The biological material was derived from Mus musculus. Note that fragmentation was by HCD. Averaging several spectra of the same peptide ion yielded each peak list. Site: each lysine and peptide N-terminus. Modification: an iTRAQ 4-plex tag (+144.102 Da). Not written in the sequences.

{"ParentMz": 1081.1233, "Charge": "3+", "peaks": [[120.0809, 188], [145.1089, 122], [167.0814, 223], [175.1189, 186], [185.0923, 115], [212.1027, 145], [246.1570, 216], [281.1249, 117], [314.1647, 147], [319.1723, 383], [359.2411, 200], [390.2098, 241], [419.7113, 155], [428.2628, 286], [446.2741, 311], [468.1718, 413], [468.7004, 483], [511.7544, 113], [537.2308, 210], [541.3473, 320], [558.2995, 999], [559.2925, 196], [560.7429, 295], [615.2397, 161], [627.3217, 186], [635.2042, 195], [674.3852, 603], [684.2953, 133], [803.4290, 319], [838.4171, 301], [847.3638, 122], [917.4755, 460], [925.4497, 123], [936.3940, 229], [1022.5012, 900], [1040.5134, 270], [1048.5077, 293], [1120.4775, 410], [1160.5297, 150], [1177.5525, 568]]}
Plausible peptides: {"TISIDENMEPS[+79.9663]PTGDFYPSPNS[+79.9663]PAAGSR": 0.90, "TISIDENMEPSPT[+79.9663]GDFYPSPNS[+79.9663]PAAGSR": 0.10}
Chemical formula: C129[13C]3H203N34[15N]O54P2S; Explained intensity: 86%; Bond coverage: 14 of 27; Protein: Nuclear factor 1 B-type (Nfib, P97863); Position in protein: 274-301; Order not shown by the fragments: I4-D5, P10-Y17, P18-S19, P20-S22, P23-A24, G26-S27
Ions assigned for the leading candidate: 120.08 -> imm F, 145.11 -> tag ion, 167.08 -> internal PS-H2O, 175.12 -> y1, 185.09 -> internal PS, 212.10 -> internal PN, 246.16 -> b1, 314.16 -> y7-H3PO4^2, 319.17 -> y3, 359.24 -> b2, 390.21 -> y4, 419.71 -> y9-H3PO4^2, 428.26 -> b3-H2O, 446.27 -> b3, 468.70 -> y9^2, 511.75 -> y11-H3PO4^2, 541.35 -> b4-H2O, 558.30 -> y6, 560.74 -> y11^2, 627.32 -> y7-H3PO4, 635.20 -> internal PS[+79.9663]PTGD, 674.39 -> b5, 803.43 -> b6, 838.42 -> y9-H3PO4, 917.48 -> b7, 925.45 -> y10-H3PO4, 936.39 -> y9, 1022.50 -> y11-H3PO4, 1048.51 -> b8, 1120.48 -> y11, 1160.53 -> b9-NH3, 1177.55 -> b9